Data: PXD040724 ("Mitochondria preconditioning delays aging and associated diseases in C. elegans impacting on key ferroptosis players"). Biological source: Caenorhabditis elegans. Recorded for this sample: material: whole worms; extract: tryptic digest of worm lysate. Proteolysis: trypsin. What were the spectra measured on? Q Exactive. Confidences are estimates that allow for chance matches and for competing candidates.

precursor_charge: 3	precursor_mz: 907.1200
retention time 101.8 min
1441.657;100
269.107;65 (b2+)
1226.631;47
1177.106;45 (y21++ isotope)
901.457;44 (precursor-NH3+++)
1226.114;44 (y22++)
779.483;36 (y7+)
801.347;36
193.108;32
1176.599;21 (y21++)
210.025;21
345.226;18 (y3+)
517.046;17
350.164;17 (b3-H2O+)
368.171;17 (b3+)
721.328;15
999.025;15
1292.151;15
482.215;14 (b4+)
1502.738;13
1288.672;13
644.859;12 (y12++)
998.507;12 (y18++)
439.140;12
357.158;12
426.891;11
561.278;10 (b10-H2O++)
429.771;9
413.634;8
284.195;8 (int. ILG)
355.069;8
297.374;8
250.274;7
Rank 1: HMVNLETVNTYEGTHDVHALILGR [strong]
Molecular formula: C118H187N35O37S
Intensity explained: 48%
Bonds covered: 7 of 23
Source protein: Probable glutaryl-CoA dehydrogenase, mitochondrial (F54D5.7, Q20772)
Location: 377-400
Measured neutral mass: 2718.338 Da
Order taken from the database: H1-M2, L5-E6, T7-E12, G13-V17, H18-I21, L22-R24